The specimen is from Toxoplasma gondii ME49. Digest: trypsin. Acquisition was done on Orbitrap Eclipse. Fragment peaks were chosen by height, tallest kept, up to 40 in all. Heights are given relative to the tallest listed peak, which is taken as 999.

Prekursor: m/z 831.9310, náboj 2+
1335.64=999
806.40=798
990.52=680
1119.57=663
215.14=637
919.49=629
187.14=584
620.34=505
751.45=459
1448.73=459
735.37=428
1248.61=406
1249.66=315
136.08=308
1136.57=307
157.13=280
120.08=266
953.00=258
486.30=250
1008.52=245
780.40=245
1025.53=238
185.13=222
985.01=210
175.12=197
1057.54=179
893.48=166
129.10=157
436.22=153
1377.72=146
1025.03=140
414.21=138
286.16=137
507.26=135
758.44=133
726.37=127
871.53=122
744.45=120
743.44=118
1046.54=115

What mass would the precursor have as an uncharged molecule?
M = (m/z − 1.00728) × 2 = 1661.847 Da.

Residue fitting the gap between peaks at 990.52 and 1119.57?
The spacing comes out at 129.05. That corresponds to glutamate (E), residue mass 129.04.

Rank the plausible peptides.
TLLSEEALADLASSSR
Assignment confidence: 0.99

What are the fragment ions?
mz,ion
157.13,int. AL-CO
175.12,y1
185.13,int. AL
187.14,a2
215.14,b2
436.22,y4
507.26,y5
620.34,y6
726.37,b7-H2O
735.37,y7
806.40,y8
919.49,y9
990.52,y10
1119.57,y11
1248.61,y12
1335.64,y13
1448.73,y14

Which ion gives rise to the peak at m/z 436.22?
m/z 436.22: y4, the last 4 residues (SSSR), charge 1+.

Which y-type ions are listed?
y1, y4, y5, y6, y7, y8, y9, y10, y11, y12, y13 and y14.

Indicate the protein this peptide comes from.
Cyclin N-terminal domain-containing protein (TGME49_243780, S8GF89), residues 418 to 433.

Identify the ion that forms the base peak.
m/z 1335.64 corresponds to y13, i.e. the last 13 residues (SEEALADLASSSR), charge 1+.